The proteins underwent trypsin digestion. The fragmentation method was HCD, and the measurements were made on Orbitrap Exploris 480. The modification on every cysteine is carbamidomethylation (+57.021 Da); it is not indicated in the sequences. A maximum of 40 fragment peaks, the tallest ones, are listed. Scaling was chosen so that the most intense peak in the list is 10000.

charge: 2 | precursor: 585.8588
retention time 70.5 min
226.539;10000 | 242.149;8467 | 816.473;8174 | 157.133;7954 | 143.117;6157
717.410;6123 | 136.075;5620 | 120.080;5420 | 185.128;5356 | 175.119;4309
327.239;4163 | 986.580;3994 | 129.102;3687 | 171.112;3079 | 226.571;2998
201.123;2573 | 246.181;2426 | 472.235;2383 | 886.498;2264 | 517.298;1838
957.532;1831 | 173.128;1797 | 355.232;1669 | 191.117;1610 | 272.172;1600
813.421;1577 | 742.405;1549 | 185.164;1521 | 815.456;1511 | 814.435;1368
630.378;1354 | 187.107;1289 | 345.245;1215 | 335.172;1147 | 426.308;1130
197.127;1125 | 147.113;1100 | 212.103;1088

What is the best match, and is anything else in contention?
LAGIVSIGDVVK
Chance of being right: 99%
Next best: none found

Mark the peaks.
129.10  y1-H2O+
143.12  int. GI-CO
147.11  y1+
157.13  a2+
171.11  int. GI
173.13  int. SI-CO
185.13  b2+
187.11  int. VS
201.12  int. SI
242.15  b3+
246.18  y2+
327.24  y3-H2O+
345.25  y3+
355.23  b4+
517.30  y5+
630.38  y6+
717.41  y7+
816.47  y8+
986.58  y10+

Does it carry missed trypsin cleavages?
No site was missed.

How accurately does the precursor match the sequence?
Against the calculated m/z of 585.8583, the error is +0.9 ppm.

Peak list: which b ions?
b2, b3 and b4.

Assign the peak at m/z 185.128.
The ion b2+ accounts for m/z 185.128: the first 2 residues (LA), charge 1+.